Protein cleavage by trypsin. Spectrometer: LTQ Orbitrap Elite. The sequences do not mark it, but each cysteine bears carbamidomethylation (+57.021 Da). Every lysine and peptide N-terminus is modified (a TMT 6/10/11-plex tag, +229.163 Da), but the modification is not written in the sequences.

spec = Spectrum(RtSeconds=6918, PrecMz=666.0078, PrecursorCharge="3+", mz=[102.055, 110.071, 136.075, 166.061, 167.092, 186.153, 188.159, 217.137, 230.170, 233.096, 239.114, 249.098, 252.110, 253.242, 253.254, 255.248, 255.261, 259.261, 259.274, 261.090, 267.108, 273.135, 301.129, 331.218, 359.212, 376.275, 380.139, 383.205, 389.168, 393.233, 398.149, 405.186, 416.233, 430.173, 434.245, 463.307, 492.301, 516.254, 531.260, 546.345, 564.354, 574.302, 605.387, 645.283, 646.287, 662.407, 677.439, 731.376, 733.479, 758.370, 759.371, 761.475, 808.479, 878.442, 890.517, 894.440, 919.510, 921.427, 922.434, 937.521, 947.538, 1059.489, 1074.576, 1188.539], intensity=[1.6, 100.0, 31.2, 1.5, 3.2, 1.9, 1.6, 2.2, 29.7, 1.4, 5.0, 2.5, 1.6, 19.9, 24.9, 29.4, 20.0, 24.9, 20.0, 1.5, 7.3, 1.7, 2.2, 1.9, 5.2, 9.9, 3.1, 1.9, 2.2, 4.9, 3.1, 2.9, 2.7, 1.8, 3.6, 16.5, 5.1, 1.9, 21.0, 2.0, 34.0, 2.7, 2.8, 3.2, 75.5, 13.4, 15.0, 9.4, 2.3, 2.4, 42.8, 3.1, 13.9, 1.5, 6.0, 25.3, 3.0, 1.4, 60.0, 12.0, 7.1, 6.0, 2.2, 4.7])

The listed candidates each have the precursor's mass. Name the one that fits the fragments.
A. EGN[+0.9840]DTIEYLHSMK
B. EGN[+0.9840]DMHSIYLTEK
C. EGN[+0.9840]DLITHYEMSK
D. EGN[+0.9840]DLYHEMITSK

Final answer: D, EGN[+0.9840]DLYHEMITSK. How many b and y ions does each candidate match? 5 for A, 5 for B, 7 for C and 15 for D.

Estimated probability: 99%
Marked peaks: 110.071 imm(H); 646.287 b4; 922.434 b6; 759.371 b5; 564.354 y3; 136.075 imm(Y); 230.170 whole tag; 894.440 a6; 531.260 b3; 463.307 y2; 677.439 y4; 808.479 y5; 937.521 y6; 376.275 y1; 731.376 a5; 267.108 internal-HE; 1059.489 b7; 359.212 b1; 239.114 internal-HE-CO; 1188.539 b8; 398.149 internal-HEM; 380.139 internal-HEM-H2O; 919.510 y6-H2O; 416.233 b2; 249.098 internal-HE-H2O; 1074.576 y7; 301.129 internal-YH; 546.345 y3-H2O; 331.218 a1; 430.173 internal-YHE; 273.135 internal-YH-CO; 102.055 imm(E); 261.090 internal-EM; 233.096 internal-EM-CO